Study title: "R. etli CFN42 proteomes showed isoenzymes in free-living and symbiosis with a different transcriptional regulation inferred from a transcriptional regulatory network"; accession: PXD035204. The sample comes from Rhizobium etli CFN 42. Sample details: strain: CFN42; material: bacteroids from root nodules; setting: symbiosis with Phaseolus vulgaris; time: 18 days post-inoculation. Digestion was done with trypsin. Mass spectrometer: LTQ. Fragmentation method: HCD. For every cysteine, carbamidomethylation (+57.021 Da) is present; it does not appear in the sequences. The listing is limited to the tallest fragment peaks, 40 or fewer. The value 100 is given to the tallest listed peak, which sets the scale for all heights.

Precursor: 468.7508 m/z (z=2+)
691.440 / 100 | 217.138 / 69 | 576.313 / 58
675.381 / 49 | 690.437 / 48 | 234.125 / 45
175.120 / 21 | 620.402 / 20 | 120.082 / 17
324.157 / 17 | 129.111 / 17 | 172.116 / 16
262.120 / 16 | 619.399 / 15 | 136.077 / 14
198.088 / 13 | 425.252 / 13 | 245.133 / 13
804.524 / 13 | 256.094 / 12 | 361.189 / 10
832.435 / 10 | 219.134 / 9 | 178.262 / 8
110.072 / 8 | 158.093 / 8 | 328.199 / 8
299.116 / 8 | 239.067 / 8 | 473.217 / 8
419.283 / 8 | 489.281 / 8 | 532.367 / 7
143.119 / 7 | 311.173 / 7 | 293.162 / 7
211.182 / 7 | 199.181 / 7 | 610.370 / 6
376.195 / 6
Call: NFVSLSNR
P(correct): 0.99
Other candidates: -
Modifications: none | Formula: C40H65N13O13 | Theoretical neutral mass: 935.4825 Da | Precursor error: +4.9 ppm | Backbone bonds with an ion: 5 of 7 | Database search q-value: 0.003 | Protein's organism: Rhizobium etli | Precursor neutral mass: 935.487 Da
Annotation:
y5	576.313
y6	675.381
a2	234.125
y1	175.120
imm(F)	120.082
b2	262.120
b3	361.189
y1-NH3	158.093
y4	489.281
y3	376.195